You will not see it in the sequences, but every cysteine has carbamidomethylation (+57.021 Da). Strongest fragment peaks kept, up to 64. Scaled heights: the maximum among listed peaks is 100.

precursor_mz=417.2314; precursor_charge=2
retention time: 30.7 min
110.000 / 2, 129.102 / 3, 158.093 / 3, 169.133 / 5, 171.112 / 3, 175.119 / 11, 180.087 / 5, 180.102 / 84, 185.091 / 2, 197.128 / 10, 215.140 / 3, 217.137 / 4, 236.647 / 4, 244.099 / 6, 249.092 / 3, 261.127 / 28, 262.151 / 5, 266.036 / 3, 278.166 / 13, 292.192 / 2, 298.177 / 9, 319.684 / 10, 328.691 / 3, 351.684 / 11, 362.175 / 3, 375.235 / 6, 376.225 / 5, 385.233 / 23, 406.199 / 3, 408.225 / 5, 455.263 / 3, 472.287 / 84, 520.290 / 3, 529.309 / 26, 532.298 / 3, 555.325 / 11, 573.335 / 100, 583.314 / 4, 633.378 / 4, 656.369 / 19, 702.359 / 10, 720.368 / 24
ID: LM(+15.99)TPLSR
Est. probability: 99%
Other candidates: none found
Modifications: oxidation on M2
Elemental formula: C35H64N10O11S
Error: +0.7 ppm
Share of listed intensity explained: 68%
Cleavages seen: 6 of 6
Neutral mass: 832.448 Da
Annotated peaks: y1-NH3 at 158.09 | y1 at 175.12 | b2-CH4SO at 197.13 | y4++ at 236.65 | internal M(+15.99)T at 249.09 | b2 at 261.13 | y2 at 262.15 | y5-H2O++ at 278.17 | b3-CH4SO at 298.18 | y6-H2O++ at 351.68 | b3 at 362.18 | y3 at 375.24 | prec-CH4SO++ at 385.23 | prec-H2O++ at 408.23 | y4-NH3 at 455.26 | y4 at 472.29 | y5-H2O at 555.33 | y5 at 573.34 | y6-CH4SO at 656.37 | y6-H2O at 702.36 | y6 at 720.37

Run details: The biological material was derived from Homo sapiens. Protease: trypsin. The technique used to fragment the peptides was HCD.